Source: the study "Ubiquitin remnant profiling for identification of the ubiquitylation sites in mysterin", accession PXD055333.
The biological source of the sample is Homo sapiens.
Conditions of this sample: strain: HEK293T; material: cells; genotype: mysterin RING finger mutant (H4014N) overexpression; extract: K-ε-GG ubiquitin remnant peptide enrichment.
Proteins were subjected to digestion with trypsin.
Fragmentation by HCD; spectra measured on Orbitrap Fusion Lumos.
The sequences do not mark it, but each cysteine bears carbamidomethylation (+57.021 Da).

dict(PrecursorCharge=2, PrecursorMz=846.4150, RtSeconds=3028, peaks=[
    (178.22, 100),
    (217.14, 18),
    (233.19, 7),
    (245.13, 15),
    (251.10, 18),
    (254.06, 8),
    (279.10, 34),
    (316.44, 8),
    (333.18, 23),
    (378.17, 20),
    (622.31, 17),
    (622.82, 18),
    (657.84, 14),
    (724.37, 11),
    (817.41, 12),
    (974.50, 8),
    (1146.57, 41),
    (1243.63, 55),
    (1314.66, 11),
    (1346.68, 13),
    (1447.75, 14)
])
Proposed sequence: DYVAPTANLDQK(gg)DK
Confidence: 70%
Competing matches: DYVAPTANLDQKDK(gg) 20%
Source protein: Staphylococcal nuclease domain-containing protein 1 (SND1, Q7KZF4); Precursor neutral mass: 1690.815 Da
Marked peaks under the best match:
y9	1146.57
y10	1243.63
y10++	622.31
y11	1314.66
y11++	657.84
b2	279.10
b3	378.17
a2	251.10
y10++ M+1	622.82